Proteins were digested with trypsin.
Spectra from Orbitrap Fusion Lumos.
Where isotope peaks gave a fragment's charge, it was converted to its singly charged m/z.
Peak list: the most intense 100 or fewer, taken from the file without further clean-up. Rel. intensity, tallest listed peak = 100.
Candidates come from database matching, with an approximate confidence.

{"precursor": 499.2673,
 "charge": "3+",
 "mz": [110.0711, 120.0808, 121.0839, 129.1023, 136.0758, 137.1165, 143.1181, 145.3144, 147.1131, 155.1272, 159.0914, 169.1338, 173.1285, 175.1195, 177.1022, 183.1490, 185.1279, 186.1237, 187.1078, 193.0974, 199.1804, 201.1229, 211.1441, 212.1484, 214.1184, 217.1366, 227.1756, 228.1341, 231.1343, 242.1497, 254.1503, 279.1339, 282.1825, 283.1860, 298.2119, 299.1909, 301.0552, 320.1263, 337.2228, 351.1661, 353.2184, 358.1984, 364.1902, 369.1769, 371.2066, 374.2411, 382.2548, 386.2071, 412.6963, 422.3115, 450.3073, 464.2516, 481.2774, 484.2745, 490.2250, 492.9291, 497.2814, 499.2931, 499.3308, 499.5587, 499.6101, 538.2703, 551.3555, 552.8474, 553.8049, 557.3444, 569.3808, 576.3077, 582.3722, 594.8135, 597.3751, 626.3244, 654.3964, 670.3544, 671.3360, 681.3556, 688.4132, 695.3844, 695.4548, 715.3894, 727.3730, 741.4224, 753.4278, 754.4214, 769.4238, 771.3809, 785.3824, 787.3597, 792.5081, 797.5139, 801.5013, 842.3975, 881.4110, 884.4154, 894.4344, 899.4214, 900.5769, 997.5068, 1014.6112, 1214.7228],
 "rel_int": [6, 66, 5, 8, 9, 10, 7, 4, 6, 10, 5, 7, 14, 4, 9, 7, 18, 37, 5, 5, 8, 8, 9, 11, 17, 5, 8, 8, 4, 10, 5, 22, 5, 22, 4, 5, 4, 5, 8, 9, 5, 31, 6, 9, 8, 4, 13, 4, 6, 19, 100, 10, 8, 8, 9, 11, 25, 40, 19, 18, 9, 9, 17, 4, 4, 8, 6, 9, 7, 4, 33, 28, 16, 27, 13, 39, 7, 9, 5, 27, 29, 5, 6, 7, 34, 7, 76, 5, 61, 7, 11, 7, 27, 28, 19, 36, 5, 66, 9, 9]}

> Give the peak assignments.
b4 = 450.3073; imm. F = 120.0808; y9 = 899.4214; b7 = 769.4238; b5 = 597.3751; y7 = 727.3730; y6 = 626.3244; y9-H2O = 881.4110; y5 = 497.2814; y3 = 283.1860; a4 = 422.3115; b6 = 654.3964; b13 2+ = 671.3360; y4 = 382.2548; y2 = 212.1484; y1-H2O = 137.1165; y1 = 155.1272; b3 = 337.2228; internal-VAG = 228.1341; y8 = 842.3975; a5 = 569.3808; y7 2+ = 364.1902; y8-H2O 2+ = 412.6963; b5 2+ = 299.1909; internal-FGD = 320.1263; imm. F isotope = 121.0839

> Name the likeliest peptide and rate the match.
R(+10.01)LGIFGDTEDVAGK(+8.01), probability 99%

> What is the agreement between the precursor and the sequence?
m/z calculated: 499.2672. Resulting error: +0.2 ppm.

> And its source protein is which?
Sarcoplasmic/endoplasmic reticulum calcium ATPase 3 (ATP2A3, Q93084), residues 638 to 651.